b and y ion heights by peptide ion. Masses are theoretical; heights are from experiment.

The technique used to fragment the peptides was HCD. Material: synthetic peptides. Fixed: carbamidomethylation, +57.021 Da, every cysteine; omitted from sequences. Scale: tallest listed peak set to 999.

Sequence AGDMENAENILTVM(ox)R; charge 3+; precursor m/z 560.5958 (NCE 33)
129.066 67 b2
175.119 646 y1
244.093 372 b3
375.133 100 b4
421.223 237 y3
522.270 999 y4
635.354 847 y5
689.256 123 b7
818.299 99 b8
862.482 113 y7
932.341 208 b9

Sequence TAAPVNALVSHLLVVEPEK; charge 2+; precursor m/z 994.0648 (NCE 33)
147.113 696 y1
173.092 345 b2
244.129 276 b3
341.182 170 b4
373.208 999 y3
502.251 255 y4
601.319 149 y5
1063.615 187 y9
1150.647 223 y10

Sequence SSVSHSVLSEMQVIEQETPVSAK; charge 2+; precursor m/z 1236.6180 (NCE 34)
147.113 235 y1
218.150 138 y2
305.182 672 y3
498.231 211 b5
501.303 999 y5
585.263 451 b6
602.351 280 y6
684.331 234 b7
686.332 79 b13++
797.415 310 b8
884.447 118 b9
988.495 118 y9
1013.490 95 b10
1101.579 146 y10
1144.530 170 b11
1272.589 258 b12
1371.657 201 b13
1484.741 109 b14

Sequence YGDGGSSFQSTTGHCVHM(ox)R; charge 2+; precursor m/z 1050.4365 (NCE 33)
175.119 999 y1
322.154 263 y2
336.119 292 b3
393.140 142 b4
459.213 540 y3
558.282 260 y4
771.799 277 b15++
912.393 322 y7
1382.561 217 b14

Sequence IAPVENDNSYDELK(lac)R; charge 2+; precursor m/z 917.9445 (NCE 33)
175.119 546 y1
185.128 98 b2
282.181 107 b3
375.235 188 y2
488.319 167 y3
617.362 426 y4
732.389 292 y5
825.884 705 y13++
861.402 75 y14++
895.452 401 y6
982.484 465 y7
1096.527 604 y8
1211.554 455 y9
1325.597 761 y10
1454.639 999 y11
1553.708 211 y12
1650.761 145 y13

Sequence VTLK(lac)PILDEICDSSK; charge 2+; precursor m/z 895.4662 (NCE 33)
147.113 447 y1
201.123 999 b2
234.145 125 y2
314.207 845 b3
321.177 166 y3
436.204 137 y4
514.324 525 b4

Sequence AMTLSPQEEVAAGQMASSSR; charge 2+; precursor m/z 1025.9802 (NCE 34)
175.119 131 y1
203.085 161 b2
262.151 30 y2
304.133 237 b3
349.183 53 y3
417.217 28 b4
436.215 100 y4
504.249 33 b5
507.252 108 y5
638.293 109 y6
766.351 75 y7
774.360 99 y15++
823.373 347 y8
894.410 376 y9
965.447 658 y10
1064.515 332 y11
1086.514 12 b10
1193.558 308 y12
1322.600 290 y13
1450.659 81 y14
1547.712 999 y15
1634.744 268 y16
1747.828 15 y17